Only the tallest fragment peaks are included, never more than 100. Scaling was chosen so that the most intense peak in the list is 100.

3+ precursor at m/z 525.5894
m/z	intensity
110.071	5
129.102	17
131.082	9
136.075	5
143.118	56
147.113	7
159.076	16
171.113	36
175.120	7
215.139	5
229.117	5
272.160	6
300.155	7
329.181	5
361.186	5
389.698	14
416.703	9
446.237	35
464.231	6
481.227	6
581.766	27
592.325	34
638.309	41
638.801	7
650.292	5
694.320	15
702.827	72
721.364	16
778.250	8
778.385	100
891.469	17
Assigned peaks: 175.120: y1 +R; 361.186: y3 +GE; 416.703: y7++; 481.227: y8++ +E; 581.766: y10++ +NS; 638.309: y11++ +L; 702.827: y12++ +E; 171.113: b2 +AV; 300.155: b3 +E; 694.320: y12-NH3++; 143.118: a2; 272.160: a3; 229.117: int. VE
Match: AVELNSENNSRGER
Confidence: confident, 99%
Modifications: none | Chemical formula: C61H103N23O26 | Intensity explained: 48% | Bonds covered: 7 of 13 | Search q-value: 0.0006 | Precursor neutral mass: 1573.746 Da | Order taken from the database: A1-V2, N5-S6, N8-R11, G12-E13
Another precursor seems to contribute: SAIGEGMTRK, charge 2, m/z 525.27; its peaks: 147.113: y1; 159.076: b2; 329.181: b4; 592.325: y5; 721.364: y6; 778.385: y7; 891.469: y8

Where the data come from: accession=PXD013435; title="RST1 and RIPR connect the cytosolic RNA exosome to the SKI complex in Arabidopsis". The specimen is from Arabidopsis thaliana. The sample: strain: Col-0; material: flower buds. Proteins were cut into peptides with trypsin. The instrument used was Q Exactive.